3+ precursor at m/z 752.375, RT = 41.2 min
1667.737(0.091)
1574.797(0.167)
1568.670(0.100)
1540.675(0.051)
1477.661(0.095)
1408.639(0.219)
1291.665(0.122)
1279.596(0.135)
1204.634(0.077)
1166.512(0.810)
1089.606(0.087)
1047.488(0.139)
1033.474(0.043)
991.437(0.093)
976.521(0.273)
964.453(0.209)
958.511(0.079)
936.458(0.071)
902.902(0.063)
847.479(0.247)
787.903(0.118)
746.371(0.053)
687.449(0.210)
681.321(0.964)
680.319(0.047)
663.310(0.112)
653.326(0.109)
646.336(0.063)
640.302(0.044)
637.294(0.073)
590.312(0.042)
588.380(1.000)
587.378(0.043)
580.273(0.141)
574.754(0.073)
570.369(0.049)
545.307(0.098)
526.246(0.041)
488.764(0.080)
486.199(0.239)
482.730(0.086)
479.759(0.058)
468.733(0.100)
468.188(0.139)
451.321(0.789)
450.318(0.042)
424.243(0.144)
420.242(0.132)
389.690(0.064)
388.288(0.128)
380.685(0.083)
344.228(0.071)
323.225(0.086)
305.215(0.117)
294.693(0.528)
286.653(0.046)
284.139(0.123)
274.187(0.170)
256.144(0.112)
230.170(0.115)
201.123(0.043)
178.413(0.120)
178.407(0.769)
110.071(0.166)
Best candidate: [TMTpro]-DC[Carbamidomethyl]TPWSDIEC[Carbamidomethyl]VHK[TMTpro] [confident]
Modified residues: a TMTpro tag on the N-terminus, carbamidomethylation on C2, carbamidomethylation on C10 and a TMTpro tag on K13
Intensity explained: 76%
Bond coverage: 11 of 12
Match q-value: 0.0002
Order not fixed by the main ion series: P4-W5
Ion assignments: 110.071 immonium H | 256.144 internal PW-28 | 284.139 internal PW | 294.693 y2^2 | 305.215 cleaved tag | 344.228 y3^2 | 420.242 b1 | 424.243 y4^2 | 451.321 y1 | 479.759 y5-18^2 | 486.199 internal PWSD | 488.764 y5^2 | 545.307 y6^2 | 570.369 y2-18 | 580.273 b2 | 588.380 y2 | 646.336 y8^2 | 653.326 a3 | 663.310 b3-18 | 681.321 b3 | 687.449 y3 | 746.371 prec-18^3 | 787.903 y10^2 | 847.479 y4 | 902.902 b12^2 | 936.458 a5 | 958.511 y5-18 | 964.453 b5 | 976.521 y5 | 1033.474 b6-18 | 1089.606 y6 | 1166.512 b7 | 1204.634 y7 | 1279.596 b8 | 1291.665 y8 | 1408.639 b9 | 1540.675 a10 | 1568.670 b10 | 1574.797 y10 | 1667.737 b11

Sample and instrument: Organism: Homo sapiens. The sample: strain: HCT116; material: cell lysate; extract: soluble fraction after 48-58 °C heat gradient; multiplexed treatments: water control, O-acetyl-ADP-ribose, ADP-ribose, nicotinamide, NAD, AMP (1 mM each). The proteins had been digested by trypsin. MS2 spectra: HCD, acquired on Orbitrap Fusion Lumos.